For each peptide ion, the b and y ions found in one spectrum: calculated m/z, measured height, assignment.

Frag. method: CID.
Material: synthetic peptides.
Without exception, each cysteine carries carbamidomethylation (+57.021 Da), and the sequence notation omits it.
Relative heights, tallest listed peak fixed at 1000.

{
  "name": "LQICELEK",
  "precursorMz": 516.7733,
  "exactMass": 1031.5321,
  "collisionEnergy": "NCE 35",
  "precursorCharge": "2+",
  "peaks": [[147.113,6,"y1"],[242.150,359,"b2"],[276.155,26,"y2"],[339.660,7,"y5^2+"],[355.234,91,"b3"],[389.239,84,"y3"],[396.202,11,"y6^2+"],[460.231,119,"y7^2+"],[644.307,47,"b5"],[678.313,393,"y5"],[757.391,33,"b6"],[791.397,1000,"y6"],[886.434,69,"b7"],[919.455,44,"y7"]]
}

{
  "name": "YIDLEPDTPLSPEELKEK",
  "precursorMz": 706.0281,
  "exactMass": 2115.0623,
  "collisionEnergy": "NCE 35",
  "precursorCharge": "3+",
  "peaks": [[277.155,48,"b2"],[323.692,1,"y5^2+"],[388.213,1,"y6^2+"],[392.182,54,"b3"],[404.250,1,"y3"],[436.740,5,"y7^2+"],[480.256,5,"y8^2+"],[505.266,20,"b4"],[517.334,3,"y4"],[536.798,1,"y9^2+"],[585.324,11,"y10^2+"],[634.308,94,"b5"],[635.848,56,"y11^2+"],[646.377,2,"y5"],[693.362,5,"y12^2+"],[731.361,1,"b6"],[741.888,485,"y13^2+"],[775.420,1,"y6"],[806.409,153,"y14^2+"],[846.388,3,"b7"],[862.951,120,"y15^2+"],[872.472,8,"y7"],[920.465,1000,"y16^2+"],[920.964,1000,"b16^2+"],[947.436,4,"b8"],[959.504,6,"y8"],[977.007,26,"y17^2+"],[985.486,1,"b17^2+"],[1044.488,1,"b9"],[1072.589,1,"y9"],[1157.573,1,"b10"],[1169.641,6,"y10"],[1244.604,1,"b11"],[1270.689,4,"y11"],[1470.700,1,"b13"],[1482.769,1,"y13"],[1599.742,1,"b14"],[1712.827,1,"b15"]]
}

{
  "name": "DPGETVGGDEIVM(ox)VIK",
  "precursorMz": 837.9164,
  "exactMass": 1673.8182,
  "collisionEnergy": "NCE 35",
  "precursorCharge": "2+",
  "peaks": [[260.197,16,"y2"],[270.108,21,"b3"],[359.265,34,"y3"],[399.151,121,"b4"],[500.199,104,"b5"],[506.301,106,"y4"],[510.276,8,"y9^2+"],[588.321,11,"y11^2+"],[599.267,386,"b6"],[605.369,111,"y5"],[638.844,46,"y12^2+"],[656.289,164,"b7"],[703.366,11,"y13^2+"],[713.310,63,"b8"],[718.453,64,"y6"],[731.877,35,"y14^2+"],[780.403,118,"y15^2+"],[847.496,38,"y7"],[957.380,59,"b10"],[962.523,82,"y8"],[1019.544,262,"y9"],[1070.464,84,"b11"],[1076.566,1000,"y10"],[1169.532,108,"b12"],[1175.634,264,"y11"],[1276.682,294,"y12"],[1316.568,54,"b13"],[1405.724,15,"y13"],[1415.636,64,"b14"],[1462.746,16,"y14"],[1528.720,86,"b15"]]
}

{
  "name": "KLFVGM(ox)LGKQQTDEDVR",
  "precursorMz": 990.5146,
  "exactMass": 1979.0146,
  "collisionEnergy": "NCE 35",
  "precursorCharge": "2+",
  "peaks": [[274.187,10,"y2"],[389.214,173,"y3"],[389.255,173,"b3"],[488.323,130,"b4"],[495.728,23,"y8^2+"],[495.794,23,"b9^2+"],[518.257,595,"y4"],[545.345,61,"b5"],[588.286,8,"y10^2+"],[633.284,93,"y5"],[644.828,55,"y11^2+"],[674.376,23,"b12^2+"],[692.380,46,"b6"],[734.332,152,"y6"],[746.857,29,"y13^2+"],[796.391,167,"y14^2+"],[796.411,167,"b14^2+"],[805.464,162,"b7"],[853.925,24,"b15^2+"],[862.390,371,"y7"],[862.486,371,"b8"],[869.925,515,"y15^2+"],[903.459,44,"b16^2+"],[926.467,807,"y16^2+"],[990.449,2,"y8"],[990.581,2,"b9"],[1118.544,270,"y9"],[1118.639,270,"b10"],[1175.565,674,"y10"],[1246.698,47,"b11"],[1288.649,300,"y11"],[1347.745,37,"b12"],[1435.685,77,"y12"],[1462.772,449,"b13"],[1492.706,340,"y13"],[1591.774,147,"y14"],[1591.815,147,"b14"],[1706.842,1000,"b15"],[1738.843,27,"y15"],[1805.910,109,"b16"],[1851.927,2,"y16"]]
}